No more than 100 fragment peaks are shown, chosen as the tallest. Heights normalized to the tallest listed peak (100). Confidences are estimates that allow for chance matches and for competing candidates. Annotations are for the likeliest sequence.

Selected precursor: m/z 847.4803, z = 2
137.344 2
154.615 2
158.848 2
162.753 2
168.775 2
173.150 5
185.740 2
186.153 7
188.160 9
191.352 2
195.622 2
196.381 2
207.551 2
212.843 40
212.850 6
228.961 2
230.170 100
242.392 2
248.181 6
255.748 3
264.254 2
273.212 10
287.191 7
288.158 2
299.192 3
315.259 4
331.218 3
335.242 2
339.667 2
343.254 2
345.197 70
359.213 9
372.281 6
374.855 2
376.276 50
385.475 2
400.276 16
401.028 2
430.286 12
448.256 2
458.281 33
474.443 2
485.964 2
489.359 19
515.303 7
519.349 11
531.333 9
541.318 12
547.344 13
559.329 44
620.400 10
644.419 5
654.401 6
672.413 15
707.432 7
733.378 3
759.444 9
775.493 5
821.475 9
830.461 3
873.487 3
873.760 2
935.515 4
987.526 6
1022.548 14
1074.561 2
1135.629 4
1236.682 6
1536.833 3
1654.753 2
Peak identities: 230.170 [tag ion]; 345.197 [b(1)]; 376.276 [y(1)]; 430.286 [a(2)]; 458.281 [b(2)]; 489.359 [y(2)]; 531.333 [a(3)]; 541.318 [b(3)-H2O]; 559.329 [b(3)]; 620.400 [y(3)]; 644.419 [a(4)]; 654.401 [b(4)-H2O]; 672.413 [b(4)]; 707.432 [y(4)]; 759.444 [b(5)]; 821.475 [y(5)]; 873.487 [b(6)]; 935.515 [y(6)]; 987.526 [b(7)]; 1022.548 [y(7)]; 1074.561 [b(8)]; 1135.629 [y(8)]; 1236.682 [y(9)]
Top hit: (tmt)-DITISNNSMLK(tmt) (0.99)
PTMs: a TMT 6/10/11-plex tag on the N-terminus and a TMT 6/10/11-plex tag on K11
Elemental formula: C67[13C]8H130N16[15N]2O23S
Theoretical neutral mass: 1692.9486 Da
Share of listed intensity explained: 67%

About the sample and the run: Proteolysis: trypsin. Instrument for these spectra: Q Exactive HF. Charge deconvolution was applied to those fragments whose charge was readable.